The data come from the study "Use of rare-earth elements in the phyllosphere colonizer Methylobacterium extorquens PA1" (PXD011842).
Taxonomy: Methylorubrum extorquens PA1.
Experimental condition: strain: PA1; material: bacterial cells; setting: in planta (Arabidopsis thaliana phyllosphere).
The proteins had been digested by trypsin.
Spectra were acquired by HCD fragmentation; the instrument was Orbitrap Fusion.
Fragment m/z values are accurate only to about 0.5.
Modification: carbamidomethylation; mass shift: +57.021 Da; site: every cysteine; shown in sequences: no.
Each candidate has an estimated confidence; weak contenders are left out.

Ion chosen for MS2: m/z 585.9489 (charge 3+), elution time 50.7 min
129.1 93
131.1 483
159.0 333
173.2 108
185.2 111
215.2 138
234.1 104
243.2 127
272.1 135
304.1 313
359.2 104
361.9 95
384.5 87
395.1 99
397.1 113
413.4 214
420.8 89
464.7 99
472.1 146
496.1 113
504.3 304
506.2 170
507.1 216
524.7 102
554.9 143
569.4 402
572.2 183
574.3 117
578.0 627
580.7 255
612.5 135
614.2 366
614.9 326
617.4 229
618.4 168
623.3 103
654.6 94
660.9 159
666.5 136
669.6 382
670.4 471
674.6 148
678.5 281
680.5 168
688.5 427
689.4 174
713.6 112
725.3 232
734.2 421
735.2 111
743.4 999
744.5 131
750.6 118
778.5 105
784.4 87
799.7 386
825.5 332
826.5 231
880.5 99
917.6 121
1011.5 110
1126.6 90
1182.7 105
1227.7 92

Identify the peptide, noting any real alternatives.
SAIEQTDWHAIAEER
Conf.: very high

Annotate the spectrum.
304.1 -> y2 +ER, 504.3 -> y4 +AE, 617.4 -> y5 +I, 688.5 -> y6 +A, 825.5 -> y7 +H, 413.4 -> y7++, 1011.5 -> y8 +W, 506.2 -> y8++, 1126.6 -> y9 +D, 1227.7 -> y10 +T, 614.2 -> y10++, 678.5 -> y11++ +Q, 799.7 -> y13++ +IE, 272.1 -> b3 +SAI, 554.9 -> y9-H2O++, 131.1 -> a2, 689.4 -> y6 isotope

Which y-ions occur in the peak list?
y2, y4, y5, y6, y7, y8, y9, y10, y11 and y13.

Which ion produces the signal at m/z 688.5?
m/z 688.5, ion y6, the last 6 residues (AIAEER), charge 1+.

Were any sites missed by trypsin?
Zero missed sites.